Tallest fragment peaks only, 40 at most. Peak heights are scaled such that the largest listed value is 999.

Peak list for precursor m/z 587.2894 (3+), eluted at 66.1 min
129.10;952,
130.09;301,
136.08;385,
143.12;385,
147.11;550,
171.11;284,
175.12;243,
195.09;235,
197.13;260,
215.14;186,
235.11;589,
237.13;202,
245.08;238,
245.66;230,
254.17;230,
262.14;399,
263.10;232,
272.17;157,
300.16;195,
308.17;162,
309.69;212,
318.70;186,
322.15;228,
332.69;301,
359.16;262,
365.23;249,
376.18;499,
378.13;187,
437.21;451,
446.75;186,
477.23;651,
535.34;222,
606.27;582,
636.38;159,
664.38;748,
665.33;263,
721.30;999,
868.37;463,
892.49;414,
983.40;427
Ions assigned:
- 136.08: immonium Y
Assignment: NTDGSTDYGILQINSR[+6.0201] (45%)
Observed mass: 1758.846 Da

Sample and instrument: The sample comes from Pleuromamma xiphias. Conditions of this sample: material: whole body (single copepod); setting: open ocean, subtropical Atlantic, plankton tow. Enzyme used for proteolysis: trypsin. Peptides were fragmented with HCD and the spectra were recorded on Q Exactive.